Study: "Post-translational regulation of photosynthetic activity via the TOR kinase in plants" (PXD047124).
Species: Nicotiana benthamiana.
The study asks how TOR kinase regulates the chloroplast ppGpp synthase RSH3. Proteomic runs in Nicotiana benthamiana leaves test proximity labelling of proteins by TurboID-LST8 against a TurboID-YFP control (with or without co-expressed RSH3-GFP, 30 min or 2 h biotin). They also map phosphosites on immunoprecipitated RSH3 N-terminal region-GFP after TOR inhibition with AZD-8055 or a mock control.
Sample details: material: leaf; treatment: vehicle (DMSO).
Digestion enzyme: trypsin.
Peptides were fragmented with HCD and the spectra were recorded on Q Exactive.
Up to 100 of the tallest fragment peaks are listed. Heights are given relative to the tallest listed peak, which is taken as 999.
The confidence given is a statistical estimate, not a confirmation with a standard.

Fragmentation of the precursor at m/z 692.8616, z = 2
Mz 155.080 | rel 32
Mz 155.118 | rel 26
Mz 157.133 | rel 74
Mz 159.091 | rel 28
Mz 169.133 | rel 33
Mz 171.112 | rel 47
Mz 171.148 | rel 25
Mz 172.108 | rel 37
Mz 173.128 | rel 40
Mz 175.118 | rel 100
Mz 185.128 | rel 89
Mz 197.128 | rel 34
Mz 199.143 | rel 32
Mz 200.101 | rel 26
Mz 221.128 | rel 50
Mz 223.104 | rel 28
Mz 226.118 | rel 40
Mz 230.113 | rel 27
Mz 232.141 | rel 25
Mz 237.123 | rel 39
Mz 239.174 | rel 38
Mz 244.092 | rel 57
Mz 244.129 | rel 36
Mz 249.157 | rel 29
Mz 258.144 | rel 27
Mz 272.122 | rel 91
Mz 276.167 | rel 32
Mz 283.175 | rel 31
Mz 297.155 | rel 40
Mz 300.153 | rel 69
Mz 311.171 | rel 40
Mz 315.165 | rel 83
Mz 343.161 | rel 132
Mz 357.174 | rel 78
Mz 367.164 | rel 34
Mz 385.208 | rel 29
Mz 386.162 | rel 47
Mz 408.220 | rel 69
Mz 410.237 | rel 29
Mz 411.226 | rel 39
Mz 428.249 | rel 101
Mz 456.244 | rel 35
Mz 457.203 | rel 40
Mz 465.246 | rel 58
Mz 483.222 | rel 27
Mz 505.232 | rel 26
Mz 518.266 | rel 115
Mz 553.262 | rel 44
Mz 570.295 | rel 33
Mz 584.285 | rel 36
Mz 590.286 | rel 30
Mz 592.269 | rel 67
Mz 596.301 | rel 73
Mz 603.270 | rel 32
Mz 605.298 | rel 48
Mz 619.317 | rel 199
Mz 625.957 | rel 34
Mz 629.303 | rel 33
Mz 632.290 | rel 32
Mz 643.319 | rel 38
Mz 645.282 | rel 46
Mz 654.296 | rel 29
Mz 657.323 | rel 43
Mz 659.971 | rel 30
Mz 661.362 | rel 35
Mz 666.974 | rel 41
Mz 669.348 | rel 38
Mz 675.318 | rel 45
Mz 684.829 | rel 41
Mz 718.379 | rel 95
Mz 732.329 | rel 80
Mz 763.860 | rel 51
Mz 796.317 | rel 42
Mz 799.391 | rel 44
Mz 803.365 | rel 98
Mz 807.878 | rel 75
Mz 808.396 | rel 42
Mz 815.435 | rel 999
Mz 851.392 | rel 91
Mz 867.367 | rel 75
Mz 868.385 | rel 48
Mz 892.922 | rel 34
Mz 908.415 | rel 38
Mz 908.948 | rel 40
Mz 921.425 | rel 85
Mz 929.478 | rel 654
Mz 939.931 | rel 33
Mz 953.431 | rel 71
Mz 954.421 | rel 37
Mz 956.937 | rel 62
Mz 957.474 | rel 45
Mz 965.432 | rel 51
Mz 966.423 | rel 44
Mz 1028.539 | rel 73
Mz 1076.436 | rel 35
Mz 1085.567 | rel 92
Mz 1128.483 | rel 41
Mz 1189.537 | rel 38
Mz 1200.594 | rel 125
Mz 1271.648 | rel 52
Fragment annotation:
175.118	y1
276.167	y2
518.266	y5
619.317	y6
718.379	y7
815.435	y8
408.220	y8 2+
929.478	y9
465.246	y9 2+
1028.539	y10
1085.567	y11
1200.594	y12
1271.648	y13
185.128	b2
300.153	b3
357.174	b4
456.244	b5
570.295	b6
553.262	b6-NH3
157.133	a2
428.249	a5
169.133	int(PV-CO)
197.128	int(PV)
244.092	int(ADG)
258.144	int(VTG)
272.122	int(DGV)
311.171	int(VNP)
343.161	int(ADGV)
410.237	int(VNPV)
Leading candidate: IADGVNPVTGNATR (prob. 0.99)
Modifications: none; Molecular formula: C57H97N19O21; Matched intensity: 54%; Bond coverage: 11 of 13; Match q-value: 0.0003; Precursor neutral mass: 1383.709 Da